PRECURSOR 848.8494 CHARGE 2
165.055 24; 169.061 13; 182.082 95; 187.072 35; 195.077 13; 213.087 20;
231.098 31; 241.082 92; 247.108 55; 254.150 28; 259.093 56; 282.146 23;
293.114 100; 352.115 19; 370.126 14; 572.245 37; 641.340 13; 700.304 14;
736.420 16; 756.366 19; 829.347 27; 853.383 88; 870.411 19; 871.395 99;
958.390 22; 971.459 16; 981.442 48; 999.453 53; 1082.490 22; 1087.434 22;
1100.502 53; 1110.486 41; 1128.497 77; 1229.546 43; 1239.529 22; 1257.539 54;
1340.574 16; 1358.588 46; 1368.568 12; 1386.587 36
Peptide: EGIGQRDDQEEEEY, confident
Modifications: none; Chemical formula: C68H101N19O32; Theoretical neutral mass: 1695.6860 Da; Explained intensity: 76%; Cleavages seen: 9 of 13; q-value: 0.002; Source protein: JmjC domain-containing histone demethylation protein 1 (jhdm-1, Q95Q98); Protein positions: 603-616; Taxon: Caenorhabditis elegans
Ions assigned:
m/z 169.06: b(2)-H2O
m/z 182.08: y(1)
m/z 187.07: b(2)
m/z 231.10: EE-CO internal
m/z 241.08: EE-H2O internal
m/z 259.09: EE internal
m/z 282.15: b(3)-H2O
m/z 293.11: y(2)-H2O
m/z 641.34: b(6)
m/z 756.37: b(7)
m/z 853.38: b(8)-H2O
m/z 871.40: b(8)
m/z 971.46: a(9)
m/z 981.44: b(9)-H2O
m/z 999.45: b(9)
m/z 1100.50: a(10)
m/z 1110.49: b(10)-H2O
m/z 1128.50: b(10)
m/z 1229.55: a(11)
m/z 1239.53: b(11)-H2O
m/z 1257.54: b(11)
m/z 1358.59: a(12)
m/z 1368.57: b(12)-H2O
m/z 1386.59: b(12)

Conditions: Sampled organism(s): Caenorhabditis elegans. The study asks whether the disordered C-terminal domain of the synaptonemal complex protein SYP-4 carries phosphorylation sites that regulate meiotic crossovers in C. elegans. HA-tagged SYP-4 was immunoprecipitated from meiotic nuclei of synchronised young adults (three biological replicates; two trypsin-digested, one chymotrypsin-digested) and analysed for phosphosites. There are no treatment or genotype comparisons. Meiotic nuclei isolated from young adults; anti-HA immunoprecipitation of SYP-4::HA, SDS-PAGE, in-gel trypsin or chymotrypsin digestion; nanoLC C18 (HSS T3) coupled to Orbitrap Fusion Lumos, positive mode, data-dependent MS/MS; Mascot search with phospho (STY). The enzyme used for digestion was chymotrypsin.